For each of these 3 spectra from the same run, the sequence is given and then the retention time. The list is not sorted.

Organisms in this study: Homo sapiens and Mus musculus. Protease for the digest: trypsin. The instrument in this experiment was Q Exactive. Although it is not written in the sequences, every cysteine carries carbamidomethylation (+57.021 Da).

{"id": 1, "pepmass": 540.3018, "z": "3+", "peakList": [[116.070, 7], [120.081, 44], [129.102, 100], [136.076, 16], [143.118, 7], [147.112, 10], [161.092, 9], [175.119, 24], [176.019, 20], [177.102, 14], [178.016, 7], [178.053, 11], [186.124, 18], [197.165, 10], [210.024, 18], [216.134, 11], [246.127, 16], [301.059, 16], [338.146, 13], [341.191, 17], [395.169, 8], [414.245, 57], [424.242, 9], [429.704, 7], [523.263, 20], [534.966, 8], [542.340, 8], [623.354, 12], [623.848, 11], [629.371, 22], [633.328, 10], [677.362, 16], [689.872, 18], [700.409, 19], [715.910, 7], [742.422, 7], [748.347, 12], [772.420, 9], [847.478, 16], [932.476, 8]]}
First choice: STGKGIVEFASKPAAR
How sure: 99%
Peak identities:
175.119,y1
414.245,y4
542.340,y5
629.371,y6
700.409,y7
847.478,y8
424.242,y8++
623.354,y12++
715.910,y14++
772.420,b8
161.092,a2
120.081,imm. F
RT (min): 57.9

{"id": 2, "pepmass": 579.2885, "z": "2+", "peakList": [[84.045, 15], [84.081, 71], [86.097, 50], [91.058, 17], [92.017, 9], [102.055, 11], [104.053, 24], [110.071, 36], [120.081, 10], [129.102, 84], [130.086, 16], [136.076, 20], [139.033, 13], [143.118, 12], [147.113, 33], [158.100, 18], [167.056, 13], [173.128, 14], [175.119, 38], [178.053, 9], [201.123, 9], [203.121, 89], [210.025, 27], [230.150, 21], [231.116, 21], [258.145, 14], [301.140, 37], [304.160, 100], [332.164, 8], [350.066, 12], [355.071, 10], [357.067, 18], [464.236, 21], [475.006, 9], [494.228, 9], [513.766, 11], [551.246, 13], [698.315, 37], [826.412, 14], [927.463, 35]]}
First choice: MVTKFGMSEK
How sure: 99%
Peak identities:
147.113,y1
494.228,y4
551.246,y5
698.315,y6
826.412,y7
927.463,y8
464.236,y8++
513.766,y9++
231.116,b2
332.164,b3
129.102,y1-H2O
130.086,y1-NH3
258.145,y2-H2O
203.121,a2
84.045,imm. E-H2O
84.081,imm. K-NH3
102.055,imm. E
104.053,imm. M
120.081,imm. F
RT (min): 53.2

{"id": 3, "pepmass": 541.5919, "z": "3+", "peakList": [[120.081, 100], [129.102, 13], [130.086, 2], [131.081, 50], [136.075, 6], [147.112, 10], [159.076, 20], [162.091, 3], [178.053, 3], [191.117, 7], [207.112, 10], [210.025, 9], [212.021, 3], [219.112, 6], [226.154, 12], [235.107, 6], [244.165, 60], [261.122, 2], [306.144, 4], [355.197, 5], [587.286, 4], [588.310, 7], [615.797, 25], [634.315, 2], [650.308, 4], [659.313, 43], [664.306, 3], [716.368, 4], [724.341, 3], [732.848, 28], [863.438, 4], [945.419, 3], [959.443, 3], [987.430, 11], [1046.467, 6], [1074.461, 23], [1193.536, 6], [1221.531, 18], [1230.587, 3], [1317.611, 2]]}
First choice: SAFSGGYYRGGFEPK
How sure: 99%
Peak identities:
147.112,y1
244.165,y2
634.315,y6
587.286,y10++
1230.587,y11
615.797,y11++
1317.611,y12
659.313,y12++
732.848,y13++
159.076,b2
306.144,b3
1046.467,b10
129.102,y1-H2O
130.086,y1-NH3
226.154,y2-H2O
355.197,y3-H2O
650.308,y12-H2O++
724.341,y13-NH3++
131.081,a2
191.117,AF-CO internal
207.112,FS-CO internal
219.112,AF internal
235.107,FS internal
120.081,imm. F
136.075,imm. Y
RT (min): 83.3